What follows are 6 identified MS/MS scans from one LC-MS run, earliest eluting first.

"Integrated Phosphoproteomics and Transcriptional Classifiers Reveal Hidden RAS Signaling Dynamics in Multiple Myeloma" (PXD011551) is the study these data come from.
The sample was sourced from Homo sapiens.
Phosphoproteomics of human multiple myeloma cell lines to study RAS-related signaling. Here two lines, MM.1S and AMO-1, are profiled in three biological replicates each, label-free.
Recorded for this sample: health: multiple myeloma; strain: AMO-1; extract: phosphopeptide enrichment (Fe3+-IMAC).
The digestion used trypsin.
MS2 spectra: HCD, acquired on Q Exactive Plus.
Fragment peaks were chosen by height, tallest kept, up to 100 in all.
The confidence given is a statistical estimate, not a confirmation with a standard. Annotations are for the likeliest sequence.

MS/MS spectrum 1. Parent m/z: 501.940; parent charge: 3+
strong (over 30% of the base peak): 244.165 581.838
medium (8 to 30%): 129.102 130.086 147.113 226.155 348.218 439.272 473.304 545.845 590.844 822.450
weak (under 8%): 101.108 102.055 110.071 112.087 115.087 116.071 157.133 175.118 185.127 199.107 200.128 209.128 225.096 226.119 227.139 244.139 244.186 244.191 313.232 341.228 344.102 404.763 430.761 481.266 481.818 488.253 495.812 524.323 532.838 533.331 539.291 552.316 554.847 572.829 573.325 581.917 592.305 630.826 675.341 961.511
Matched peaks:
b11-H3PO4++ 581.838
y2 244.165
y1-H2O 129.102
y1 147.113
y2-H2O 226.155
b8-H3PO4++ 439.272
b6++ 348.218
y1-NH3 130.086
b3 341.228
b11++ 630.826
b10-H3PO4++ 524.323
a2 157.133
immonium K 101.108
b9-H3PO4++ 495.812
y2-NH3 227.139
b2 185.127
immonium R-NH3 112.087
b7++ 404.763
int. PT 199.107
a3 313.232
Assignment: LARPTRLS(ph)LGDPK
Probability correct: 98%
Organism: Homo sapiens

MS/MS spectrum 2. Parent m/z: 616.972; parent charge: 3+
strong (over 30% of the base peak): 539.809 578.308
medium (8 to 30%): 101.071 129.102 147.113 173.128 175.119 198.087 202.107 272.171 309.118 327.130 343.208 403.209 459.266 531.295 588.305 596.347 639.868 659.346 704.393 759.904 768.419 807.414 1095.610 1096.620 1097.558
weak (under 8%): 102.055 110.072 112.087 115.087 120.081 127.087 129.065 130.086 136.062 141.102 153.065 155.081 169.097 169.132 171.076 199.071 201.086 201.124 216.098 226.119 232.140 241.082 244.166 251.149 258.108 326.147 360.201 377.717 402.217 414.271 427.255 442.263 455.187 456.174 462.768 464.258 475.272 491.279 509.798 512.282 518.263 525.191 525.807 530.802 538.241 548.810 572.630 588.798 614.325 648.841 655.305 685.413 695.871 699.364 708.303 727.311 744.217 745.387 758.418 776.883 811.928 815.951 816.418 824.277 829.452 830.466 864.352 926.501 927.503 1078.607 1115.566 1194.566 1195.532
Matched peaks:
y11-H3PO4++ 539.809
y1 175.119
y13-H3PO4++ 639.868
a1 101.071
y14-H3PO4++ 704.393
b2-H2O 198.087
y15-H3PO4++ 768.419
b3-NH3 327.130
y6++ 343.208
y12-H3PO4++ 596.347
y11++ 588.798
immonium E 102.055
y10-H3PO4++ 491.279
b2-NH3 199.071
y16-H3PO4++ 811.928
b2 216.098
y6 685.413
int. PGA 226.119
y11-H3PO4 1078.607
immonium R-NH3 112.087
y8-H3PO4++ 427.255
b4-H2O 455.187
y7-H3PO4++ 377.717
b3-H2O 326.147
b6-H2O 655.305
y9-H3PO4++ 462.768
b4-NH3 456.174
y4 475.272
Assignment: QSQESLPGAVS(ph)PLSGRR
Probability correct: 99%
Organism: Homo sapiens

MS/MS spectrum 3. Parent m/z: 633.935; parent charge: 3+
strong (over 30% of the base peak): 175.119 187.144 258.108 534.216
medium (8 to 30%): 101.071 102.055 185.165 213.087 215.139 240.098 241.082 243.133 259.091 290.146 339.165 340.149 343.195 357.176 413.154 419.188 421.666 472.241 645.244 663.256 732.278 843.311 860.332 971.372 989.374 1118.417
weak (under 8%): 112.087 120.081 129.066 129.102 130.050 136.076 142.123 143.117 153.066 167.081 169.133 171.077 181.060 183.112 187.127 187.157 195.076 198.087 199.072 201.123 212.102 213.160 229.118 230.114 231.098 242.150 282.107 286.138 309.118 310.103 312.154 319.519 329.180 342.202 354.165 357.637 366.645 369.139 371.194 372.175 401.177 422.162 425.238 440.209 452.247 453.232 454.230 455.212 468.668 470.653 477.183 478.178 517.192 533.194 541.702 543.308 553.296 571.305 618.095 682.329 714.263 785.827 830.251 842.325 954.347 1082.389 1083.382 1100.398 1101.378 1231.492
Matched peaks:
a2 187.144
int. QE 258.108
y4 534.216
y1 175.119
y6-H3PO4 732.278
y3 419.188
immonium Q 101.071
b2 215.139
immonium E 102.055
int. EE-H2O 241.082
int. QEV 357.176
b4 472.241
y2 290.146
int. QE-H2O 240.098
int. LE 243.133
y5 663.256
y8-H3PO4 989.374
int. VL-CO 185.165
y7-H3PO4 860.332
b3 343.195
y9-H3PO4 1118.417
int. EE 259.091
y5-H2O 645.244
int. QEV-H2O 339.165
int. QE-CO 230.114
y6 830.251
b5 571.305
b5-H2O 553.296
y3-H2O 401.177
y7-H2O++ 470.653
int. VL 213.160
int. EV-CO 201.123
int. EVL 342.202
int. EV 229.118
int. IQ 242.150
b4-H2O 454.230
y6-H3PO4++ 366.645
immonium R-NH3 112.087
int. EE-CO 231.098
int. IQE 371.194
int. LEE 372.175
b4-NH3 455.212
y4-NH3 517.192
int. LEE-H2O 354.165
Assignment: TIQEVLEEQS(ph)EDEDR
Probability correct: 99%
Organism: Homo sapiens

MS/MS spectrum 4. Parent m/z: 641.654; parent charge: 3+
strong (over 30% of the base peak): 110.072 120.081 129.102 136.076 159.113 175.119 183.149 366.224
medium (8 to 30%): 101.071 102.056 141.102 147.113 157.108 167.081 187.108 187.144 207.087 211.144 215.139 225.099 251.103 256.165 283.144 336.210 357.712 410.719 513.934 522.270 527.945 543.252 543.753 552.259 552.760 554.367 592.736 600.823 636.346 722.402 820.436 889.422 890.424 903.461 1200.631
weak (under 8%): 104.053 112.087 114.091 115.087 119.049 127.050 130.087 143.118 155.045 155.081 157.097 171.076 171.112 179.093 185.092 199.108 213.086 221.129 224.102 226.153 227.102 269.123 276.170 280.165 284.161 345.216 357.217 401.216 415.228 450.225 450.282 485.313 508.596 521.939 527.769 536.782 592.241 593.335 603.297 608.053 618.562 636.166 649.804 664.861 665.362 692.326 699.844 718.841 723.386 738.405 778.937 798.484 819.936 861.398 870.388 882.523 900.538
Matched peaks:
a2 159.113
y1-H2O 129.102
immonium Y 136.076
immonium F 120.081
b2 187.108
b9-NH3++ 543.753
y7 820.436
y11-H3PO4++ 600.823
b9-H2O++ 543.252
b9++ M+1 552.760
y11-H3PO4 1200.631
b9++ 552.259
y5 636.346
immonium E 102.056
y1 147.113
y7++ 410.719
y8-H3PO4 903.461
y6 723.386
y3 450.282
y13-H3PO4++ 738.405
immonium R-NH3 112.087
y1-NH3 130.087
y12-H3PO4++ M+1 665.362
y12-H3PO4++ 664.861
y14-H3PO4++ 819.936
y11++ 649.804
Assignment: SVYFKPSLT(ph)PSGEFRK
Probability correct: 85%
Also possible: SVYFKPS(ph)LTPSGEFRK 10%
Too few site-determining ions to place the modification firmly.
Organism: Homo sapiens

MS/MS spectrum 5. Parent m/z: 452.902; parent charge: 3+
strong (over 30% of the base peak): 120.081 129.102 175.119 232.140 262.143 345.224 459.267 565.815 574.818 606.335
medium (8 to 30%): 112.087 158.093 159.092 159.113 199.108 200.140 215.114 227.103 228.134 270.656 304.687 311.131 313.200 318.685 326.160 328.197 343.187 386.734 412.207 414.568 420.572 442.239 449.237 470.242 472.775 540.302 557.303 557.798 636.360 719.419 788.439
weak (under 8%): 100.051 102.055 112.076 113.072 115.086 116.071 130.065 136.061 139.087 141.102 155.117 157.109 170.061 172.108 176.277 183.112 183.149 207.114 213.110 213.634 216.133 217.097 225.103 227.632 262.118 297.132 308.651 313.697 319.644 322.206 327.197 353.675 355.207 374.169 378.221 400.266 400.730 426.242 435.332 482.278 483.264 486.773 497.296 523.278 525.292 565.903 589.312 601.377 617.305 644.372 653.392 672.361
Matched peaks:
y9-H3PO4++ 565.815
immonium F 120.081
y4 459.267
y3 345.224
y1 175.119
y2 232.140
y5 606.335
b2++ 158.093
y8-H3PO4++ 472.775
y4-NH3 442.239
y7-H3PO4 788.439
b4-H3PO4++ 270.656
y2-NH3 215.114
immonium W 159.092
b4-H3PO4 540.302
y6 719.419
immonium R-NH3 112.087
b4-NH3++ 311.131
int. WR 343.187
int. NL 228.134
int. NL-CO 200.140
y3-NH3 328.197
y5-NH3 589.312
int. FN 262.118
y1-H2O 157.109
b6-H3PO4++ 400.730
b3-NH3++ 227.632
b5-H3PO4 653.392
b5-H3PO4++ 327.197
b4++ 319.644
Assignment: KWRS(ph)IFNLGR
Probability correct: 99%
Organism: Homo sapiens

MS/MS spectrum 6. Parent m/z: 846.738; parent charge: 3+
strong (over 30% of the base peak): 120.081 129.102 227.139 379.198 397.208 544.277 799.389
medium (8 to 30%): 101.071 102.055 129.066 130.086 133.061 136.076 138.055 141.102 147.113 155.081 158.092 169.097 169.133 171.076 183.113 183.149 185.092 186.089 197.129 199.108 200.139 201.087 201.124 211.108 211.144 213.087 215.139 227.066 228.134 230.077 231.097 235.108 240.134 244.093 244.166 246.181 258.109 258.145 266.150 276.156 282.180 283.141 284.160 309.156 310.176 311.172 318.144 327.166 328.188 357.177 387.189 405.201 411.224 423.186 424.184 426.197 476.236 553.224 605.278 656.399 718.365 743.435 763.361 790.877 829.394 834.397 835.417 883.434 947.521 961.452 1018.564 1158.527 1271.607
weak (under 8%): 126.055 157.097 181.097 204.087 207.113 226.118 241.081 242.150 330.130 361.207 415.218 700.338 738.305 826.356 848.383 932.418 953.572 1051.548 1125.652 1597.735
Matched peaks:
b2 227.139
b4-H2O 397.208
immonium F 120.081
y14-H3PO4++ 799.389
b5-H2O 544.277
y1-H2O 129.102
b3-H2O 310.176
y4 476.236
immonium E 102.055
b3 328.188
y1 147.113
y16-H3PO4++ 883.434
int. PTQ 327.166
y2 276.156
y11-H3PO4 1271.607
int. PTQ-H2O 309.156
y5 605.278
y10-H3PO4 1158.527
int. PAP 266.150
y2-H2O 258.145
immonium Q 101.071
int. LPA 282.180
y6 718.365
y1-NH3 130.086
y3-H2O 387.189
y3 405.201
y8 961.452
int. DQL 357.177
y7-NH3 829.394
y16++ 932.418
b4 415.218
y14++ 848.383
int. EAE 330.130
Assignment: (ac)-ALTSFLPAPTQLS(ph)QDQLEAEEK
Probability correct: 99%
Organism: Homo sapiens